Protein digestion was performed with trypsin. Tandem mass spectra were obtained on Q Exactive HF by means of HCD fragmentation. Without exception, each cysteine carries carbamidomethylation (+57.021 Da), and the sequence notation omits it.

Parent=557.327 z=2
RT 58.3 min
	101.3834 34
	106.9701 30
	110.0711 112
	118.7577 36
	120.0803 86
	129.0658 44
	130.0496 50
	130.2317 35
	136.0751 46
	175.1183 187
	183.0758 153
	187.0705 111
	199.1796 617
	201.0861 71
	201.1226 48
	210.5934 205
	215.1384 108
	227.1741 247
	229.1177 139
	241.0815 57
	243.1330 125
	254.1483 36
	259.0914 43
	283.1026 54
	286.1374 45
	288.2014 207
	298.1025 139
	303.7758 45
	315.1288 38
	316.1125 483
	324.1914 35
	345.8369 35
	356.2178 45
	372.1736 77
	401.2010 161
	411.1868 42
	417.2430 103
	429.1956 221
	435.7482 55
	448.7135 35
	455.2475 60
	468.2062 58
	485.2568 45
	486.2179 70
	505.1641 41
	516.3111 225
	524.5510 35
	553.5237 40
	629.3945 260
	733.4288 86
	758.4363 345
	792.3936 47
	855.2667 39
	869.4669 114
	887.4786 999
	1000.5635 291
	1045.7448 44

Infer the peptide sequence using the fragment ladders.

With a charge of 2+, the precursor at m/z 557.327 amounts to 1112.639 Da as a neutral molecule.

Series: y; read from: C-terminus; start: water plus a proton (19.018):
y1 175.1183: +156.1005 = R
y2 288.2014: +113.0831 = L/I
y3 417.2430: +129.0416 = E
y4 516.3111: +99.0681 = V
y5 629.3945: +113.0834 = L/I
y6 758.4363: +129.0418 = E
y7 887.4786: +129.0423 = E
y8 1000.5635: +113.0849 = L/I
Last y -> MH+ (whole peptide): 113.08 = L/I

b series, read from the N-terminus, starting from a proton (1.007):
b2 227.1741: +226.1668 = perhaps L/I + L/I
b3 356.2178: +129.0437 = E
b4 485.2568: +129.0390 = E

The match is ILEELVELR (calculated mass 1112.644 Da). Note that the steps do not separate L from I.

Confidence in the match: 0.99
Peaks accounted for: y1+ (175.1183) | a2+ (199.1796) | int. VE-CO (201.1226) | int. LE-CO (215.1384) | b2+ (227.1741) | int. VE (229.1177) | int. EE-H2O (241.0815) | int. LE (243.1330) | int. EE (259.0914) | y2+ (288.2014) | b3+ (356.2178) | int. LEE (372.1736) | y3+ (417.2430) | b4+ (485.2568) | y4+ (516.3111) | y5+ (629.3945) | y6+ (758.4363) | y7-H2O+ (869.4669) | y7+ (887.4786) | y8+ (1000.5635)